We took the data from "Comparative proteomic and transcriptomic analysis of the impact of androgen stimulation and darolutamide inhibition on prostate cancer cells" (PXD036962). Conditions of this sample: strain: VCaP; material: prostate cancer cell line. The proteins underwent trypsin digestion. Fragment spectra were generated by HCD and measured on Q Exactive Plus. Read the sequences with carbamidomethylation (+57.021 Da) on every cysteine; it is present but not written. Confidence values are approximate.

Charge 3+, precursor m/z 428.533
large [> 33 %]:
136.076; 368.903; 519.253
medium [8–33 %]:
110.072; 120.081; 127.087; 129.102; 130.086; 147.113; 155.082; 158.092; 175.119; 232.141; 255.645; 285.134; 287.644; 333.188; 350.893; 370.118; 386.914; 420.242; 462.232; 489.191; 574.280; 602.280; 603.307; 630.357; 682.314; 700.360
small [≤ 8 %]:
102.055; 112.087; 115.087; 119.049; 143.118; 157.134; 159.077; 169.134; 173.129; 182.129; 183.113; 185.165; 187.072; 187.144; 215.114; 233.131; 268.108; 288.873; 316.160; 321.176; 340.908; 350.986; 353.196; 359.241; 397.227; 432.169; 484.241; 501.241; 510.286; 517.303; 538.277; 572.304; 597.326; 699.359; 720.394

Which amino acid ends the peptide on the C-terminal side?
Arginine [R].

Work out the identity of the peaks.
| m/z | ion |
|---|---|
| 102.055 | imm E |
| 110.072 | imm H |
| 112.087 | imm R-NH3 |
| 120.081 | imm F |
| 136.076 | imm Y |
| 158.092 | y1-NH3 |
| 159.077 | internal TG |
| 175.119 | y1 |
| 187.072 | internal GE |
| 215.114 | y2-NH3 |
| 232.141 | y2 |
| 285.134 | b2 |
| 316.160 | y3-NH3 |
| 333.188 | y3 |
| 432.169 | b3 |
| 462.232 | y4 |
| 489.191 | b4 |
| 501.241 | y5-H2O |
| 519.253 | y5 |
| 538.277 | b5-CH4SO |
| 574.280 | a5 |
| 602.280 | b5 |
| 682.314 | y6 |

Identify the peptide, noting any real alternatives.
FHM(ox)GLYGETGR - 99%

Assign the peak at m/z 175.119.
The peak at m/z 175.119 is the ion y1, which here means the last residue (R), charge 1+.

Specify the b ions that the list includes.
b2, b3, b4 and b5.